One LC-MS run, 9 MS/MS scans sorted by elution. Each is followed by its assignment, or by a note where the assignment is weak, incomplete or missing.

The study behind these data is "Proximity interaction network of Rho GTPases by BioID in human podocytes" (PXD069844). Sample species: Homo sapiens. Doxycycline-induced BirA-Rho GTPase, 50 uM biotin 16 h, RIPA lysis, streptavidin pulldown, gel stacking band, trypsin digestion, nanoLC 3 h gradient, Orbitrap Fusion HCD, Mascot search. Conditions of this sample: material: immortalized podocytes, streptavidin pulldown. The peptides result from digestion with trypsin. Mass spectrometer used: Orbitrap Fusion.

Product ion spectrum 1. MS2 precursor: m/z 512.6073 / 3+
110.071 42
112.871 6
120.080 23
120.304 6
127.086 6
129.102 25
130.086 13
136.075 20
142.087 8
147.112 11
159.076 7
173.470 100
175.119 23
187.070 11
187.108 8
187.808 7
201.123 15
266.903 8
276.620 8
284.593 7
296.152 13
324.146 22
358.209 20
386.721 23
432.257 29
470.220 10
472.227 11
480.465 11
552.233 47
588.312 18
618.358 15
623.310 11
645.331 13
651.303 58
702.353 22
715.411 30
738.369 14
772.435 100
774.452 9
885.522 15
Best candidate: HWGGNVLGPK(cm)SVAR (prob. 75%); alternatively another sequence or form (prob. 25%)
Peak annotations: H immonium (110.071), y1 (175.119), internal-SV (187.108), b5^2 (276.620), a2 (296.152), b2 (324.146), y6^2 (358.209), y7^2 (386.721), y4 (432.257), b5 (552.233), y5 (618.358), a6 (623.310), b6 (651.303), y6 (715.411), y7 (772.435), y8 (885.522)

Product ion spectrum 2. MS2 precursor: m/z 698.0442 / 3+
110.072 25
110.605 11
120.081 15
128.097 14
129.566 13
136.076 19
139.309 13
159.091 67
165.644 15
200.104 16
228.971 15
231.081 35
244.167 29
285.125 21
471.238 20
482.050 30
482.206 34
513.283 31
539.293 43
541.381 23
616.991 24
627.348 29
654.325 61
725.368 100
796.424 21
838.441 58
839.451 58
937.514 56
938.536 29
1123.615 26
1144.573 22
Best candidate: AALWALQGGTSVVIAN(deam)GTHPK (prob. 90%)
PTMs: deamidation on N16; Mass error: -0.2 ppm; Backbone bonds with an ion: 8 of 20; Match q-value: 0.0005; Protein: Delta-1-pyrroline-5-carboxylate synthase (ALDH18A1, P54886)
Peak annotations: H immonium (110.072), W immonium (159.091), y2 (244.167), b5 (513.283), y5 (539.293), y6 (654.325), y7 (725.368), y8 (838.441), y8 M+1 (839.451), y9 (937.514), y11 (1123.615)

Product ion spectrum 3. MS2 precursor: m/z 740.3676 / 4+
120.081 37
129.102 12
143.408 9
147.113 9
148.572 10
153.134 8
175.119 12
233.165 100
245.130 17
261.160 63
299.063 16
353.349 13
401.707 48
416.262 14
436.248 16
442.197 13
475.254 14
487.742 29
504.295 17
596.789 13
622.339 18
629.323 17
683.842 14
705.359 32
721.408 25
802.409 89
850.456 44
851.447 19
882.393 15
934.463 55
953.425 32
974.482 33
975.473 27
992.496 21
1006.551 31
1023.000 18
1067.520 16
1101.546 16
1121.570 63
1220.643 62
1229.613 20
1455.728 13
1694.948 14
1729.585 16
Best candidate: GPHLVQSDGTVPFWAHAGN(deam)AIPSSDQIR (prob. 85%); alternatively another sequence or form (prob. 15%)
PTMs: deamidation on N19; Mass error: -0.2 ppm; Backbone bonds with an ion: 10 of 27; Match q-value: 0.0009; Protein: Protein ERGIC-53 (LMAN1, P49257)
Peak annotations: F immonium (120.081), y1 (175.119), y7^2 (401.707), y3 (416.262), b10-H2O^2 (487.742), b5 (504.295), y13^2 (683.842), y6 (705.359), y7 (802.409), y17^2 (934.463), b10-H2O (974.482), y18-NH3^2 (975.473), b10 (992.496), y10 (1101.546), y12 (1229.613)

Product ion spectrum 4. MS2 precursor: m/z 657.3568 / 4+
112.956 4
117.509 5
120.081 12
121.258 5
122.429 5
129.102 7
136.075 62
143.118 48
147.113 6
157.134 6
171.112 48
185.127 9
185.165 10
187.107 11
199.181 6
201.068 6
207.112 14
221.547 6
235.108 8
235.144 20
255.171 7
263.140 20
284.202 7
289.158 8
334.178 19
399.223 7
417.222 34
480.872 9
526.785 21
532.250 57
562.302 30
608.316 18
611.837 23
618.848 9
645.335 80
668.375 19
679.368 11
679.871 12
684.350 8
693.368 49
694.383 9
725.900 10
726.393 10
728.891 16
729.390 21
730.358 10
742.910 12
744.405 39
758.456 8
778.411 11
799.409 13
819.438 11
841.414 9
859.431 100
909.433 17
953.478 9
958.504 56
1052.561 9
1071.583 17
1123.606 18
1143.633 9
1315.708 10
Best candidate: VAYVSFGPHAGK(cm)LVAIVDVIDQNR (prob. 65%); alternatively another sequence or form (prob. 35%)
Peak annotations: F immonium (120.081), Y immonium (136.075), a2 (143.118), internal-AI-CO (157.134), b2 (171.112), internal-AI (185.127), internal-VS (187.107), internal-AY-CO (207.112), internal-AY (235.108), internal-YV-CO (235.144), internal-YV (263.140), b3 (334.178), internal-AIVD (399.223), y3 (417.222), y4 (532.250), y5 (645.335), b13^2 (693.368), y6-H2O (726.393), b14^2 (742.910), y6 (744.405), b15^2 (778.411), y22^3 (819.438), y7-H2O (841.414), y7 (859.431), y8 (958.504), y9 (1071.583)

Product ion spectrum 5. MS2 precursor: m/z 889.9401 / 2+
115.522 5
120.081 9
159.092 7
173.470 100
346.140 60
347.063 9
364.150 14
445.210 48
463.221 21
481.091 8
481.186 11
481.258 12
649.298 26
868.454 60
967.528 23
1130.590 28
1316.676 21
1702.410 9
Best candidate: (fo)-TFSVWYVPEVTGTHK (prob. 40%); alternatively another sequence or form (prob. 60%)
Peak annotations: F immonium (120.081), W immonium (159.092), b3-H2O (346.140), b3 (364.150), b4-H2O (445.210), b4 (463.221), b5 (649.298), y8 (868.454), y9 (967.528), y10 (1130.590), y11 (1316.676)

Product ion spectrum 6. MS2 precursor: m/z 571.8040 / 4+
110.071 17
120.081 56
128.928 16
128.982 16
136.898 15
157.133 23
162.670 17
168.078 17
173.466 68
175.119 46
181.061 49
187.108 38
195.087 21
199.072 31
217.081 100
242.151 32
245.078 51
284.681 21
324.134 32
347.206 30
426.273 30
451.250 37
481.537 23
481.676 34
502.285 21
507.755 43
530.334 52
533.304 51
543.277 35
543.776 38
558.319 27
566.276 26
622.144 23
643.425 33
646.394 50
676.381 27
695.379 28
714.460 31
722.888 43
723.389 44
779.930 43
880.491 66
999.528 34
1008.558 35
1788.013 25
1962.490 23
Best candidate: DEQGALLLGHELQSFLK(cm)TAR (prob. 40%); alternatively another sequence or form (prob. 60%)
Peak annotations: H immonium (110.071), F immonium (120.081), y1 (175.119), a2 (217.081), internal-GAL (242.151), b2 (245.078), internal-GHE (324.134), y3 (347.206), y4 (533.304), y5 (646.394), y12^2 (722.888), y12^2 M+1 (723.389), y7 (880.491), y8 (1008.558)

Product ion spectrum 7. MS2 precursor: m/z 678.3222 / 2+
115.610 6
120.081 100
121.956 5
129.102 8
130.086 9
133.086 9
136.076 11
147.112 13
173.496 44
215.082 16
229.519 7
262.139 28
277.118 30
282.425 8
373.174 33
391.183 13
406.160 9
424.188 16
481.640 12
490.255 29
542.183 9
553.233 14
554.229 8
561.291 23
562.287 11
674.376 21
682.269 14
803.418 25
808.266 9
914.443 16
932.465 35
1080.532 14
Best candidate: (fo)-TFFEELAVEDK (prob. 90%)
PTMs: formylation on the N-terminus; Mass error: +0.4 ppm; Backbone bonds with an ion: 9 of 10; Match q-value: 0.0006; Protein: ATP-binding cassette sub-family F member 1 (ABCF1, Q8NE71)
Peak annotations: F immonium (120.081), y1-H2O (129.102), y1-NH3 (130.086), y1 (147.112), y2 (262.139), b2 (277.118), y3-H2O (373.174), y3 (391.183), internal-FEE (406.160), b3 (424.188), y4 (490.255), b4 (553.233), y5 (561.291), y6 (674.376), b5 (682.269), y7 (803.418), y8-H2O (914.443), y8 (932.465)

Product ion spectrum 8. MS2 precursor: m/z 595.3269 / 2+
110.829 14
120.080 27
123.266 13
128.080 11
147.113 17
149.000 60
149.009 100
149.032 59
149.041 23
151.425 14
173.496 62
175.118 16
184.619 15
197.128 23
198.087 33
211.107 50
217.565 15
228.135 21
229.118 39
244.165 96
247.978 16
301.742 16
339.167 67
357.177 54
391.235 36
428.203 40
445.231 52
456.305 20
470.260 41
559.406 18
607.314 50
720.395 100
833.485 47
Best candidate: (fo)-LSQILTDFPK (prob. 90%)
PTMs: formylation on the N-terminus; Mass error: +0.2 ppm; Backbone bonds with an ion: 7 of 9; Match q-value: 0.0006; Protein: GTP-binding protein 4 (GTPBP4, Q9BZE4)
Peak annotations: F immonium (120.080), y1 (147.113), b2-H2O (211.107), b2 (229.118), y2 (244.165), b3-H2O (339.167), b3 (357.177), y3 (391.235), b4 (470.260), y5 (607.314), y6 (720.395), y7 (833.485)

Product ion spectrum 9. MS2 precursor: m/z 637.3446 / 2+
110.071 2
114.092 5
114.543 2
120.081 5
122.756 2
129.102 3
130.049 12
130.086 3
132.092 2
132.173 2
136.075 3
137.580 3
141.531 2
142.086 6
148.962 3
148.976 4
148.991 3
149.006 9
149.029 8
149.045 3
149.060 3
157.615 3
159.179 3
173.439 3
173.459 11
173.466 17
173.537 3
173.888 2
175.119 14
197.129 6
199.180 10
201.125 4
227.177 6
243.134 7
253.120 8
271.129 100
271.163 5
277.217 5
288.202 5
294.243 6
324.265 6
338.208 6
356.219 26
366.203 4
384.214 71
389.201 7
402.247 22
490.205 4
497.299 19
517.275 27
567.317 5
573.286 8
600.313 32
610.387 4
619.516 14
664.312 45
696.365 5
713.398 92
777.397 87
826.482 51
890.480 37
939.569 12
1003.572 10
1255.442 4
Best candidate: (fo)-LELLLM(ox)DNLR (prob. 85%); alternatively another sequence or form (prob. 15%)
PTMs: formylation on the N-terminus and oxidation on M6; Mass error: -0.1 ppm; Backbone bonds with an ion: 9 of 9; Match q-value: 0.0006; Protein: Integrin alpha-3 (ITGA3, P26006)
Peak annotations: a1 (114.092), b1 (142.086), y1 (175.119), internal-LL-CO (199.180), internal-LL (227.177), a2 (243.134), b2-H2O (253.120), b2 (271.129), y2 (288.202), a3 (356.219), b3-H2O (366.203), b3 (384.214), y6^2 (389.201), y3 (402.247), b4 (497.299), y4 (517.275), y5-CH4SO (600.313), b5 (610.387), y5 (664.312), y6-CH4SO (713.398), y6 (777.397), y7-CH4SO (826.482), y7 (890.480), y8-CH4SO (939.569), y8 (1003.572)